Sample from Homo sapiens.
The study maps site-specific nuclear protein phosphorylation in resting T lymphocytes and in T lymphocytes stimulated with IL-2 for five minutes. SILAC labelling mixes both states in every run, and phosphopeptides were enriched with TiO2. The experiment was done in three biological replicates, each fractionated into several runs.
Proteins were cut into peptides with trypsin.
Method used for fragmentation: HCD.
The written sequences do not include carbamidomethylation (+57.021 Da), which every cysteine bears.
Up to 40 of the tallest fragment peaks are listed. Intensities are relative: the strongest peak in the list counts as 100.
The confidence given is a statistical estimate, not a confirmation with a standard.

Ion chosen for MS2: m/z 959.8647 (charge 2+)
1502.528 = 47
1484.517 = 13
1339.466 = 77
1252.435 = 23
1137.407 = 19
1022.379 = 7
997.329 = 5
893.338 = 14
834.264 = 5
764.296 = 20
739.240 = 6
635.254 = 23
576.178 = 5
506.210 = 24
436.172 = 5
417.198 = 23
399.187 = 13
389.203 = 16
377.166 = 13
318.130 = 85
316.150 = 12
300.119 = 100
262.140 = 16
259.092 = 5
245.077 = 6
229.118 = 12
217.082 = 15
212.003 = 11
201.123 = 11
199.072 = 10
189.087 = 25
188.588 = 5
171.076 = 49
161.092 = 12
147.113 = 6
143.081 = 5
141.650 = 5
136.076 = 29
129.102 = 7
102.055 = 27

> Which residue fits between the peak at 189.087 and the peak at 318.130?
Here the gap is 129.043, a match for glutamate (E) with its residue mass of 129.043.

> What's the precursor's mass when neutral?
Evaluating 2 × (m/z − 1.00728) gives 1917.715 Da.

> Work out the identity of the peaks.
102.055 = imm. E | 129.102 = y1-H2O | 136.076 = imm. Y | 147.113 = y1 | 161.092 = a2 | 171.076 = b2-H2O | 189.087 = b2 | 199.072 = int(SE-H2O) | 201.123 = int(EV-CO) | 217.082 = int(SE) | 229.118 = int(EV) | 245.077 = int(DE) | 259.092 = int(EE) | 262.140 = y2 | 300.119 = b3-H2O | 316.150 = int(SEV) | 318.130 = b3 | 377.166 = y3 | 389.203 = a4 | 399.187 = b4-H2O | 417.198 = b4 | 506.210 = y4 | 635.254 = y5 | 764.296 = y6 | 893.338 = y7 | 1022.379 = y8 | 1137.407 = y9 | 1252.435 = y10 | 1339.466 = y11 | 1484.517 = y12-H2O | 1502.528 = y12

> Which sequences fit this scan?
TSEVYSDDEEEEEDDK
Confidence: 0.99
Lower-ranked matches: -